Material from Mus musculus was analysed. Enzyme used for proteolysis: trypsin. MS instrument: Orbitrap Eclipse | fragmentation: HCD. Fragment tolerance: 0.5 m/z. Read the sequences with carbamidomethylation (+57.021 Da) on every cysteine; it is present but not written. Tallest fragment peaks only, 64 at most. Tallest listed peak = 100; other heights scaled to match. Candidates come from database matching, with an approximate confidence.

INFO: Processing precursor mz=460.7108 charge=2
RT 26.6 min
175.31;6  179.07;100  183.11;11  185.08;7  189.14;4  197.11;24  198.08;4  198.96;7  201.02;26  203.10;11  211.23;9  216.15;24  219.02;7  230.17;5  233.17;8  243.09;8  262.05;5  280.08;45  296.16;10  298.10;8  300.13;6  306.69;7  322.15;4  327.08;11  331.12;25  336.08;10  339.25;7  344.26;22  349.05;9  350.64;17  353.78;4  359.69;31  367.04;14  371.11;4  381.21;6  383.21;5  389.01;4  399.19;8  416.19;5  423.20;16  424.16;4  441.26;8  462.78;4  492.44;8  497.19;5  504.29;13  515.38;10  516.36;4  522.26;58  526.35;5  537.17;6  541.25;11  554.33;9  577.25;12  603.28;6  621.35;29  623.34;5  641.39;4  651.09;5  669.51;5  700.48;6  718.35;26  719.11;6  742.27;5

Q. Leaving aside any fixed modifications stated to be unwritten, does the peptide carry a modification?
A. No.

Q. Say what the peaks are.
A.
179.07: y1
280.08: y2
367.04: y3
577.25: y5
216.15: b2
344.26: b3
441.26: b4
554.33: b5
641.39: b6
262.05: y2-H2O
327.08: b3-NH3
423.20: b4-H2O
623.34: b6-H2O
526.35: a5

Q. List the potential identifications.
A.
#1 TNQPLSTC - 0.99

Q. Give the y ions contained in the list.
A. y1, y2, y3 and y5.